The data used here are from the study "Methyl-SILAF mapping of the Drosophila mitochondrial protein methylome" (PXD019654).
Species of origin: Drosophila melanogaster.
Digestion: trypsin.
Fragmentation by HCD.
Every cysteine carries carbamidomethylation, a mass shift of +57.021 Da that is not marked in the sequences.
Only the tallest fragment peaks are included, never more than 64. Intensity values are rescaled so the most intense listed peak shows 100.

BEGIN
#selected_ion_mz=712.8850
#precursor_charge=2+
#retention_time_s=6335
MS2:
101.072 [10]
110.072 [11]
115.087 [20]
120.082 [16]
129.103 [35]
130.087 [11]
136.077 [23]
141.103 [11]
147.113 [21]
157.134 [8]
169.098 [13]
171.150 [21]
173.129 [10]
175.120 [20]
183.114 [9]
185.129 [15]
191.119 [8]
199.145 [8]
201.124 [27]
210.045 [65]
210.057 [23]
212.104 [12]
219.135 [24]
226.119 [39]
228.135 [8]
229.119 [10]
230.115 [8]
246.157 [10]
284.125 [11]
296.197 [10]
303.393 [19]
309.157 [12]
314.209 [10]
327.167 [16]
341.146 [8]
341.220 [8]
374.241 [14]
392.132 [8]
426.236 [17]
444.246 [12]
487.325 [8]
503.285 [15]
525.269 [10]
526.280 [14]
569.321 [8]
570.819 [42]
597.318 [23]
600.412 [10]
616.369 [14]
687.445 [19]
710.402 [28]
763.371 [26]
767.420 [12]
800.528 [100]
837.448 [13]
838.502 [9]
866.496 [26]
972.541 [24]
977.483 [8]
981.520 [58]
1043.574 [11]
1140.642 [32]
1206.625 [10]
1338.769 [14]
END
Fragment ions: 101.072 -> imm Q; 110.072 -> imm H; 120.082 -> imm F; 191.119 -> a2; 201.124 -> y2-H2O; 219.135 -> y2; 309.157 -> internal-PQT-H2O; 327.167 -> internal-PQT; 341.146 -> internal-DPQ; 341.220 -> internal-ALGV; 426.236 -> y4-H2O; 444.246 -> y4; 526.280 -> b5; 569.321 -> a6; 597.318 -> b6; 710.402 -> b7; 767.420 -> b8; 838.502 -> a9; 866.496 -> b9; 981.520 -> b10; 1206.625 -> b12
Call: AFIGHALGVDPQTV [secure]
Molecular formula: C65H101N17O19; Theoretical neutral mass: 1423.7460 Da; Precursor error: +6.7 ppm; Backbone bonds with an ion: 7 of 13; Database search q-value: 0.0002; Protein match: Malate dehydrogenase, mitochondrial (Mdh2, Q9VEB1); Location: 179-192; Taxon: Drosophila melanogaster; Observed mass: 1423.755 Da; Peptide ends: one end was not made by the enzyme